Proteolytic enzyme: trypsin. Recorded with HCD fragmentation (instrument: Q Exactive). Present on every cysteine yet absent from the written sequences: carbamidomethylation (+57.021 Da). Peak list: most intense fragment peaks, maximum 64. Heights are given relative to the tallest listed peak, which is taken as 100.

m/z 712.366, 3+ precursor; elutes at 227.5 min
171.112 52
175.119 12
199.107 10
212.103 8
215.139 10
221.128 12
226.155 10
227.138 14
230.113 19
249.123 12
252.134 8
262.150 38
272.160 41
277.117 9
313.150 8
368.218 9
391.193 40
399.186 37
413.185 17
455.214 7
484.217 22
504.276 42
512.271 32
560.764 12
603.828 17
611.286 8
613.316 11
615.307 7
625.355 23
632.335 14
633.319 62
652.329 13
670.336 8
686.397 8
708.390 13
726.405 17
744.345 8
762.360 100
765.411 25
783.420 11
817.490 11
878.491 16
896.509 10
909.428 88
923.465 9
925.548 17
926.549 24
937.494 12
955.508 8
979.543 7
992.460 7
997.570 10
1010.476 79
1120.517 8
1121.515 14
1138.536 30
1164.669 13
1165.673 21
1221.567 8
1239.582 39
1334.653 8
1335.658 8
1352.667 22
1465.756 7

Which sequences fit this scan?
GLTPTAEILTQTFEEIESR
Certainty: 99%
Next best: nothing close

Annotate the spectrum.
[(171.11, "b2"), (175.12, "y1"), (199.11, "internal TP"), (212.10, "internal TQ-18"), (215.14, "internal LT"), (221.13, "internal TF-28"), (230.11, "internal TQ"), (249.12, "internal TF"), (262.15, "y2"), (272.16, "b3"), (277.12, "internal FE"), (391.19, "y3"), (399.19, "internal PTAE"), (455.21, "y7^2"), (504.28, "y4"), (512.27, "internal PTAEI"), (560.76, "y9-18^2"), (611.29, "y10-18^2"), (615.31, "y5-18"), (625.36, "internal PTAEIL"), (633.32, "y5"), (652.33, "b7-18"), (670.34, "b7"), (744.35, "y6-18"), (762.36, "y6"), (765.41, "b8-18"), (783.42, "b8"), (878.49, "b9-18"), (896.51, "b9"), (909.43, "y7"), (923.47, "y16-18^2"), (979.54, "b10-18"), (992.46, "y8-18"), (1010.48, "y8"), (1120.52, "y9-18"), (1121.52, "y9-17"), (1138.54, "y9"), (1221.57, "y10-18"), (1239.58, "y10"), (1334.65, "y11-18"), (1335.66, "y11-18 13C"), (1352.67, "y11"), (1465.76, "y12")]